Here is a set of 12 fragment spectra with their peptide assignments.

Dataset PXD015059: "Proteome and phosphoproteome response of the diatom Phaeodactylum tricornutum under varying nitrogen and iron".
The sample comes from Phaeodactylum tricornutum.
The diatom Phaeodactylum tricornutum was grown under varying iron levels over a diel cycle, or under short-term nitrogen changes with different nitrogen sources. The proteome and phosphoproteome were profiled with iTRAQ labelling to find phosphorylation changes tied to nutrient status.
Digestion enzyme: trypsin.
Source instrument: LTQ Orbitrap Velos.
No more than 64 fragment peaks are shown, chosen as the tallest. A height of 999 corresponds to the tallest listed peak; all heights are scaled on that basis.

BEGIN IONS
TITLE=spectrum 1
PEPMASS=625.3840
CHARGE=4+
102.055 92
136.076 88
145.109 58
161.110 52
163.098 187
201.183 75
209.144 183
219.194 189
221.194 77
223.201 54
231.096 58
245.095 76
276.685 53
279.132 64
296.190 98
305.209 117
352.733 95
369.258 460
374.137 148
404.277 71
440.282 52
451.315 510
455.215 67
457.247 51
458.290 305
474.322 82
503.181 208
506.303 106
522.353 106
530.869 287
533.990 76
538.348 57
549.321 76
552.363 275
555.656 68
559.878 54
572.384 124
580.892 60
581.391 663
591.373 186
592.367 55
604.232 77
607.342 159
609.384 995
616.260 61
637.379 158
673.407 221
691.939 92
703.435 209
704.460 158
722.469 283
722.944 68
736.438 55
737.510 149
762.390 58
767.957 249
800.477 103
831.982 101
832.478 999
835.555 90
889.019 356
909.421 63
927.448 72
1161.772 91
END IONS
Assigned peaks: 451.315 (y1), 552.363 (y2), 276.685 (y2 2+), 609.384 (y3), 722.469 (y4), 835.555 (y5), 737.510 (b1), 369.258 (b1 2+), 474.322 (b3 2+), 530.869 (b4 2+), 1161.772 (b5), 581.391 (b5 2+), 703.435 (b7 2+), 767.957 (b8 2+), 832.478 (b9 2+), 889.019 (b10 2+), 591.373 (y3-H2O), 296.190 (y3-H2O 2+), 704.460 (y4-H2O), 352.733 (y4-H2O 2+), 522.353 (b4-NH3 2+), 572.384 (b5-H2O 2+), 245.095 (internal PM(+15.99)), 374.137 (internal PM(+15.99)E), 503.181 (internal PM(+15.99)EE), 616.260 (internal PM(+15.99)EEL), 102.055 (immonium E), 305.209 (whole tag)
ID: (+304.21)-K(+304.21)PLLTPM(+15.99)EELLGTK(+304.21) (confident)

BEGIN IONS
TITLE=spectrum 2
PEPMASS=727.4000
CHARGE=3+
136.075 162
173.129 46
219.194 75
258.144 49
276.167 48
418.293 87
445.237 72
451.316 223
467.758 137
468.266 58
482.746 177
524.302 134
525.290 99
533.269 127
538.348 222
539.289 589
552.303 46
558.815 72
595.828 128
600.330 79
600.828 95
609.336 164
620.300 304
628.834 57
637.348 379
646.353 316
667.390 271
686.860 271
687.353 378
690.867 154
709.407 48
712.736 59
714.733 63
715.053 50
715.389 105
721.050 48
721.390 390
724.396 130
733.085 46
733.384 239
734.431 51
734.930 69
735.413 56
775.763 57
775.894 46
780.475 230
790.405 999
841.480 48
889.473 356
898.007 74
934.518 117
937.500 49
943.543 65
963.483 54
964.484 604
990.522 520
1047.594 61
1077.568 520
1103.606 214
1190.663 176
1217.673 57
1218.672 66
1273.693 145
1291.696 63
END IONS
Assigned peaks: 276.167 (y2), 533.269 (y4), 620.300 (y5), 733.384 (y6), 790.405 (y7), 889.473 (y8), 445.237 (y8 2+), 990.522 (y9), 1103.606 (y10), 552.303 (y10 2+), 418.293 (b1), 735.413 (b4), 964.484 (b6), 1077.568 (b7), 1190.663 (b8), 1291.696 (b9), 600.330 (y11-NH3 2+), 1273.693 (b9-H2O), 721.390 (p-H2O 3+), 258.144 (internal TVG), 600.828 (y11-NH3 2+ M+1)
ID: (+304.21)-ITESDNILTVGLSEQTR (confident)

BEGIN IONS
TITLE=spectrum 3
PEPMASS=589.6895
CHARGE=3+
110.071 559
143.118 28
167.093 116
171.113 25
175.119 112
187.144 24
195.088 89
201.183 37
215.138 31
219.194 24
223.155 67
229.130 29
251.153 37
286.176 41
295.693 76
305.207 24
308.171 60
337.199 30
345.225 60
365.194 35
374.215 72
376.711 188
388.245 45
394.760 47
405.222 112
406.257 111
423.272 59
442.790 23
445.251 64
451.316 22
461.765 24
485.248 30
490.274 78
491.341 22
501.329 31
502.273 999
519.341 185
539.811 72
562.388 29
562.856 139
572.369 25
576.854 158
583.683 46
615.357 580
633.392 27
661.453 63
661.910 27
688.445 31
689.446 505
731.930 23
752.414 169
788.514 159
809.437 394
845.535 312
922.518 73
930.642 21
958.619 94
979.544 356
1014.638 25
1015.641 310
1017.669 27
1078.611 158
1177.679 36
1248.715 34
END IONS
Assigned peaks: 175.119 (y1), 374.215 (y4), 445.251 (y5), 502.273 (y6), 615.357 (y7), 752.414 (y8), 376.711 (y8 2+), 809.437 (y9), 405.222 (y9 2+), 922.518 (y10), 461.765 (y10 2+), 979.544 (y11), 490.274 (y11 2+), 1078.611 (y12), 539.811 (y12 2+), 1177.679 (y13), 1248.715 (y14), 406.257 (b1), 519.341 (b2), 689.446 (b4), 788.514 (b5), 845.535 (b6), 958.619 (b7), 1015.641 (b8), 576.854 (b9 2+), 633.392 (b10 2+), 661.910 (b11 2+), 229.130 (y2-NH3), 485.248 (y6-NH3), 501.329 (b2-H2O), 572.369 (b3-H2O), 491.341 (a2), 562.388 (a3), 661.453 (a4), 583.683 (p-H2O 3+), 143.118 (internal AV-CO), 167.093 (internal GH-CO), 171.113 (internal AV), 195.088 (internal GH), 308.171 (internal LGH), 365.194 (internal GLGH), 110.071 (immonium H)
ID: (+304.21)-TLAVVGLGHIGAGAAR (confident)

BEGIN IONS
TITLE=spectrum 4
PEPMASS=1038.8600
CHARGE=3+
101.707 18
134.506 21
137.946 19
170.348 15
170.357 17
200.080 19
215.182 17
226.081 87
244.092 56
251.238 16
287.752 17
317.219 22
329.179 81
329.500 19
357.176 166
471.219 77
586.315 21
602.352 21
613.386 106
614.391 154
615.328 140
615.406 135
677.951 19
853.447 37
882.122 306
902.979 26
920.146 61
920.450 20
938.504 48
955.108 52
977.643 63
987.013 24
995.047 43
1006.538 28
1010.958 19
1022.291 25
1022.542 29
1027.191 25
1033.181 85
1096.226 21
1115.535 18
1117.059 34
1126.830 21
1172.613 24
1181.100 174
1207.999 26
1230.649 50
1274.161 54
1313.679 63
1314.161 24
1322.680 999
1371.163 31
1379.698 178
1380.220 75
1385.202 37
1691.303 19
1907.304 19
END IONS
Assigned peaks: 1006.538 (y10), 853.447 (y17 2+), 902.979 (y18 2+), 938.504 (y19 2+), 995.047 (y20 2+), 1181.100 (y23 2+), 1230.649 (y24 2+), 1274.161 (y25 2+), 1322.680 (y26 2+), 1379.698 (y27 2+), 244.092 (b2), 357.176 (b3), 471.219 (b4), 1313.679 (y26-H2O 2+), 1314.161 (y26-NH3 2+), 226.081 (b2-H2O), 1385.202 (b27-NH3 2+), 329.179 (a3), 1033.181 (p-NH3 3+)
ID: (+42.01)-SNLNPSVEDQIAVGTEAILDSPHVTVGPGR (fairly confident)

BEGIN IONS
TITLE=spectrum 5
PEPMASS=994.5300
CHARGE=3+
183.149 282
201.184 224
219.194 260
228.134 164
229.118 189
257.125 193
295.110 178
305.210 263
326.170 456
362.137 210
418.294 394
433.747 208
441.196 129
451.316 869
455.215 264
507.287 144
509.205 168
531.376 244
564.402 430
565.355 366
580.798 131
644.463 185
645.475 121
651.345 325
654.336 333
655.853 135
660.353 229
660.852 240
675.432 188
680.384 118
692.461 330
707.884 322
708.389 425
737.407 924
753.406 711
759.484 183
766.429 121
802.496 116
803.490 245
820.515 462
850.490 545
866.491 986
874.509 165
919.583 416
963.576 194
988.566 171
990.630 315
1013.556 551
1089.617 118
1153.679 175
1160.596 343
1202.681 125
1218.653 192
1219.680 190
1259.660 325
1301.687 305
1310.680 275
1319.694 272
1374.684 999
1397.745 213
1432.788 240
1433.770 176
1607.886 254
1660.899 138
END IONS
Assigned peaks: 451.316 (y1), 564.402 (y2), 692.461 (y3), 820.515 (y4), 919.583 (y5), 990.630 (y6), 1153.679 (y7), 1397.745 (y9), 1607.886 (y11), 1310.680 (y19 2+), 654.336 (b3), 753.406 (b4), 866.491 (b5), 1013.556 (b6), 1160.596 (b7), 1259.660 (b8), 1374.684 (b9), 675.432 (y3-NH3), 803.490 (y4-NH3), 507.287 (b2-H2O), 228.134 (internal VQ), 229.118 (internal EV), 257.125 (internal QQ), 295.110 (internal FM(+15.99)), 326.170 (internal DPI), 362.137 (internal M(+15.99)VD), 441.196 (internal DPID), 455.215 (internal PIDE), 509.205 (internal FM(+15.99)VD), 305.210 (whole tag)
ID: (+304.21)-GYEVLFM(+15.99)VDPIDEYAVQQLK(+304.21) (confident)

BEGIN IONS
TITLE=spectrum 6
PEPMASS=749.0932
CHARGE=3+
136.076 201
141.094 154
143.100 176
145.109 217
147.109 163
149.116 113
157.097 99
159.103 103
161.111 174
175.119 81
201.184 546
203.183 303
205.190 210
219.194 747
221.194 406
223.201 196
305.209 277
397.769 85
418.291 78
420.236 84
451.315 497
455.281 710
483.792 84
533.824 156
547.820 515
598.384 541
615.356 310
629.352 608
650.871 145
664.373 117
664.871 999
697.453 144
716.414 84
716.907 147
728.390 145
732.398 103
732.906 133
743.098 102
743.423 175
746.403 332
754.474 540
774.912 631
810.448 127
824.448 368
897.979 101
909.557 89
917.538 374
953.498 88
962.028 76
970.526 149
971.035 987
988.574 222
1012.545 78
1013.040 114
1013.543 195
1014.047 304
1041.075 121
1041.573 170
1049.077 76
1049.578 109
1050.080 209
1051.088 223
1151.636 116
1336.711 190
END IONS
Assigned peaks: 451.315 (y1), 598.384 (y2), 697.453 (y3), 754.474 (y4), 917.538 (y5), 988.574 (y6), 1151.636 (y7), 1336.711 (y9), 397.769 (b2 2+), 909.557 (b3), 455.281 (b3 2+), 483.792 (b4 2+), 547.820 (b5 2+), 629.352 (b6 2+), 664.871 (b7 2+), 746.403 (b8 2+), 774.912 (b9 2+), 824.448 (b10 2+), 897.979 (b11 2+), 743.423 (p-NH3 3+), 157.097 (internal GV), 136.076 (immonium Y), 305.209 (whole tag)
ID: (+304.21)-GK(+304.21)DGQYAYGVFK(+304.21) (confident)

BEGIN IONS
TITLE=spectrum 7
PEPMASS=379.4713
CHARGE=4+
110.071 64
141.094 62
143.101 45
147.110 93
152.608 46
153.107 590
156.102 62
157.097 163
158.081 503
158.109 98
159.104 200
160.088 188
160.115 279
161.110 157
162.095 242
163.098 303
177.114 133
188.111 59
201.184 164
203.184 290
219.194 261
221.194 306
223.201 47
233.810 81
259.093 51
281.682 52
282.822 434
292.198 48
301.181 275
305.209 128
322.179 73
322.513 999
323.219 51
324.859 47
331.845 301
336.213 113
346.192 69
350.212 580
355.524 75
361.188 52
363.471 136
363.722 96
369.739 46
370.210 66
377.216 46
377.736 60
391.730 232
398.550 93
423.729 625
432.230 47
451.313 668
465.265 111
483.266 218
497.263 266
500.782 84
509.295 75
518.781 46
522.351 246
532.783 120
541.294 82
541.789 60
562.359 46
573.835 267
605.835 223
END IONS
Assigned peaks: 451.313 (y1), 522.351 (y2), 562.359 (b2), 281.682 (b2 2+), 350.212 (b3 2+), 233.810 (b3 3+), 423.729 (b4 2+), 282.822 (b4 3+), 497.263 (b5 2+), 331.845 (b5 3+), 532.783 (b6 2+), 355.524 (b6 3+), 363.471 (p-CH4SO 4+), 110.071 (immonium H), 305.209 (whole tag), 363.722 (p-CH4SO 4+ M+1)
ID: (+304.21)-TRHM(+15.99)FAK(+304.21) (fairly confident)

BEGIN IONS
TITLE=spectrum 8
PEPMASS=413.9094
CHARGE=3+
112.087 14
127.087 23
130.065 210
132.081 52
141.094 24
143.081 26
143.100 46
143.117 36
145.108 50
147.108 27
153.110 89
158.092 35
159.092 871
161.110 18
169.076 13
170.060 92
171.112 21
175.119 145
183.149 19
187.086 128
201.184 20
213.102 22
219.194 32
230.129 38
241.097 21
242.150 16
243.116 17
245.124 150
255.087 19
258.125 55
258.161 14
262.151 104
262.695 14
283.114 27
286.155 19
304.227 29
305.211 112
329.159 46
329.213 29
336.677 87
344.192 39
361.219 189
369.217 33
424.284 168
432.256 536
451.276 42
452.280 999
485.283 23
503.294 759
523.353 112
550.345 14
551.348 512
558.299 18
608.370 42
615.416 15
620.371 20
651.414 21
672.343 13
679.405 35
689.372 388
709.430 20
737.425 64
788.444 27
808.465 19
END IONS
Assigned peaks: 175.119 (y1), 262.151 (y2), 361.219 (y3), 432.256 (y4), 503.294 (y5), 689.372 (y6), 788.444 (y7), 452.280 (b1), 551.348 (b2), 737.425 (b3), 808.465 (b4), 158.092 (y1-NH3), 245.124 (y2-NH3), 344.192 (y3-NH3), 485.283 (y5-H2O), 672.343 (y6-NH3), 336.677 (y6-NH3 2+), 424.284 (a1), 523.353 (a2), 709.430 (a3), 143.081 (internal AA), 143.117 (internal AV-CO), 171.112 (internal AV), 230.129 (internal WA-CO), 242.150 (internal AAV), 258.125 (internal WA), 258.161 (internal VW-CO), 286.155 (internal VW), 329.159 (internal WAA), 112.087 (immonium R-NH3), 159.092 (immonium W), 305.211 (whole tag)
ID: (+304.21)-FVWAAVSR (confident)

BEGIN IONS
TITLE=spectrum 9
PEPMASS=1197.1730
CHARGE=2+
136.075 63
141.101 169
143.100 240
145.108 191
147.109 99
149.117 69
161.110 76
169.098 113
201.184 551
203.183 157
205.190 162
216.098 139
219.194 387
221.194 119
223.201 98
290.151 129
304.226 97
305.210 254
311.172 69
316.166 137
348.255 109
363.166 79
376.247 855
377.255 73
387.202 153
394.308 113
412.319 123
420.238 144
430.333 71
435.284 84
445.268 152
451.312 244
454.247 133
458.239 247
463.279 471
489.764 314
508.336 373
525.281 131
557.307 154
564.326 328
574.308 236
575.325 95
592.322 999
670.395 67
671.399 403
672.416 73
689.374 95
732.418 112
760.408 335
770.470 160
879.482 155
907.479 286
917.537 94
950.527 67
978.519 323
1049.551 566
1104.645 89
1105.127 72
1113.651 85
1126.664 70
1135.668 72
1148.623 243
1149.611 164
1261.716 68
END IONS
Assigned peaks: 451.312 (y1), 508.336 (y2), 671.399 (y3), 770.470 (y4), 917.537 (y5), 376.247 (b1), 463.279 (b2), 592.322 (b3), 689.374 (b4), 760.408 (b5), 907.479 (b6), 978.519 (b7), 1049.551 (b8), 1148.623 (b9), 1261.716 (b10), 445.268 (b2-H2O), 574.308 (b3-H2O), 348.255 (a1), 435.284 (a2), 564.326 (a3), 732.418 (a5), 879.482 (a6), 950.527 (a7), 141.101 (internal PA-CO), 169.098 (internal PA), 216.098 (internal SQ), 290.151 (internal AFA), 316.166 (internal PAF), 363.166 (internal SQF), 387.202 (internal PAFA), 458.239 (internal PAFAA), 557.307 (internal PAFAAV), 136.075 (immonium Y), 305.210 (whole tag)
ID: (+304.21)-ASEPAFAAVLSQFVYGK(+304.21) (confident)

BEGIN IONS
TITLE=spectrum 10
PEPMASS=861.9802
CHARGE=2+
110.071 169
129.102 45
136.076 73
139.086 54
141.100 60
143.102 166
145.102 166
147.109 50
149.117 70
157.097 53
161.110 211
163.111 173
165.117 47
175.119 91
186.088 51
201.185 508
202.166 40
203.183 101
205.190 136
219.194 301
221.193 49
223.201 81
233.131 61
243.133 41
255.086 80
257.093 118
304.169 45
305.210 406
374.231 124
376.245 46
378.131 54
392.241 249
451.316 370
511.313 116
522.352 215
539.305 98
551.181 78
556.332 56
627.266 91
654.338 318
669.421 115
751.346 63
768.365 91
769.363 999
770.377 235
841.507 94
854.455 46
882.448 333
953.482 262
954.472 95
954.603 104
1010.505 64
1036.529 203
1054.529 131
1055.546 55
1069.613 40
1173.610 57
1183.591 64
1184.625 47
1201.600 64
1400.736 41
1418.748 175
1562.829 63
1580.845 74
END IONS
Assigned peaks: 451.316 (y1), 522.352 (y2), 669.421 (y3), 841.507 (y5), 1069.613 (y7), 392.241 (b1), 539.305 (b2), 654.338 (b3), 769.363 (b4), 882.448 (b5), 953.482 (b6), 1054.529 (b7), 1201.600 (b8), 751.346 (b4-H2O), 1036.529 (b7-H2O), 1183.591 (b8-H2O), 511.313 (a2), 854.455 (a5), 1173.610 (a8), 305.210 (whole tag)
ID: (+304.21)-SFDDLATFAK(+304.21) (confident)

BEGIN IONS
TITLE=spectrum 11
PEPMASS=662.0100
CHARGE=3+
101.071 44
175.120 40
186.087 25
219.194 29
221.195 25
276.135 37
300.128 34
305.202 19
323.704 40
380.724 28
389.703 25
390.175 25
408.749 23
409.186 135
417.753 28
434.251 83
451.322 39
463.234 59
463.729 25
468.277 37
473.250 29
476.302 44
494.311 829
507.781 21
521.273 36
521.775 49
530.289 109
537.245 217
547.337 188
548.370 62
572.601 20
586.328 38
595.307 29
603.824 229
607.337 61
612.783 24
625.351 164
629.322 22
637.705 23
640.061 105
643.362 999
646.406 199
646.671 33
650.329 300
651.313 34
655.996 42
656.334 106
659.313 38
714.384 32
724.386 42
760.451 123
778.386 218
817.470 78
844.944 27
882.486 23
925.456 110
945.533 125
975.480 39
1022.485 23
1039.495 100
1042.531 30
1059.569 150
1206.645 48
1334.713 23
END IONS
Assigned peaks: 175.120 (y1), 409.186 (y3), 537.245 (y4), 650.329 (y5), 778.386 (y6), 389.703 (y6 2+), 925.456 (y7), 463.234 (y7 2+), 1039.495 (y8), 612.783 (y10 2+), 434.251 (b1), 547.337 (b2), 646.406 (b3), 760.451 (b4), 817.470 (b5), 945.533 (b6), 1059.569 (b7), 1206.645 (b8), 1334.713 (b9), 473.250 (y4-CH4SO), 586.328 (y5-CH4SO), 1022.485 (y8-NH3), 1042.531 (b7-NH3), 656.334 (p-NH3 3+), 186.087 (internal GQ), 276.135 (internal FQ), 300.128 (internal NGQ), 390.175 (internal QNF), 101.071 (immonium Q)
ID: (+304.21)-EIVNGQNFQIQSM(+15.99)R (confident)

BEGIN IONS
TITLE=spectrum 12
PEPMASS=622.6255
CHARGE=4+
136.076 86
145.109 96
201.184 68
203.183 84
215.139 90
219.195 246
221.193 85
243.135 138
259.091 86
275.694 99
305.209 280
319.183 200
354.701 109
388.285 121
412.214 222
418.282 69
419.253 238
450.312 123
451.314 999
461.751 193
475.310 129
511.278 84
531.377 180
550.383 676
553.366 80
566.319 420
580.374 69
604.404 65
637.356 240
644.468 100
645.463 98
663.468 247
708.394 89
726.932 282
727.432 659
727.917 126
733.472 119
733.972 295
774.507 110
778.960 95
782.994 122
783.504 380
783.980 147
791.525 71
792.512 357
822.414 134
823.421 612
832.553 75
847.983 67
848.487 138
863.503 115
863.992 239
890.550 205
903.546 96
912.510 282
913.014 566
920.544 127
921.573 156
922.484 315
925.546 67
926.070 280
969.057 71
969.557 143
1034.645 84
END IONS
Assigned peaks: 451.314 (y1), 550.383 (y2), 275.694 (y2 2+), 663.468 (y3), 792.512 (y4), 1034.645 (y6), 733.972 (y7 2+), 783.504 (y8 2+), 890.550 (y10 2+), 926.070 (y11 2+), 419.253 (b1), 566.319 (b2), 637.356 (b3), 708.394 (b4), 823.421 (b5), 922.484 (b6), 727.432 (b8 2+), 783.980 (b9 2+), 848.487 (b10 2+), 913.014 (b11 2+), 969.557 (b12 2+), 774.507 (y4-H2O), 903.546 (y5-H2O), 215.139 (internal LE-CO), 243.135 (internal LE), 259.091 (internal EE), 305.209 (whole tag)
ID: (+304.21)-NFAADVVK(+304.21)LEEIVK(+304.21) (confident)